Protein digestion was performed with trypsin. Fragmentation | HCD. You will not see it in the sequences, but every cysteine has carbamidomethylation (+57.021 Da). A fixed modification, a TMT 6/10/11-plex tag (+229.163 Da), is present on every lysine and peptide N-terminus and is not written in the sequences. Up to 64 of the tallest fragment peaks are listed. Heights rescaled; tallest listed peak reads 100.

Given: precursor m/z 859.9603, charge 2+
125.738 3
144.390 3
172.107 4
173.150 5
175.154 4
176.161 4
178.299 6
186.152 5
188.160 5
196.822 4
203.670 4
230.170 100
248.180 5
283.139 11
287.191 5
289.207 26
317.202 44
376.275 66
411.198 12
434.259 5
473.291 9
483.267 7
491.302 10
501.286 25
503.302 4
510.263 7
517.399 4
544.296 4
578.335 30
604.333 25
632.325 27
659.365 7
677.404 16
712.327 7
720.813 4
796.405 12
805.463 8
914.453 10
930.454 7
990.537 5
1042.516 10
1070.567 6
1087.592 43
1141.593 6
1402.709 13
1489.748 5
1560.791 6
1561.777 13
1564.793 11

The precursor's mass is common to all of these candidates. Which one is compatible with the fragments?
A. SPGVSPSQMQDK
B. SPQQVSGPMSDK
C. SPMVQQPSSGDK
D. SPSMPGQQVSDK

SPSMPGQQVSDK, listed as D.

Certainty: 0.99
Matched peaks:
376.275,y1 +K
491.302,y2 +D
578.335,y3 +S
677.404,y4 +V
805.463,y5 +Q
990.537,y7 +GQ
1087.592,y8 +P
544.296,y8^2
1402.709,y11 +PSM
317.202,b1 +S
501.286,b3 +PS
632.325,b4 +M
914.453,b7 +PGQ
1042.516,b8 +Q
1141.593,b9 +V
1070.567,y8-17
289.207,a1
473.291,a3
604.333,a4
283.139,internal PGQ
411.198,internal PGQQ
510.263,internal PGQQV
230.170,whole tag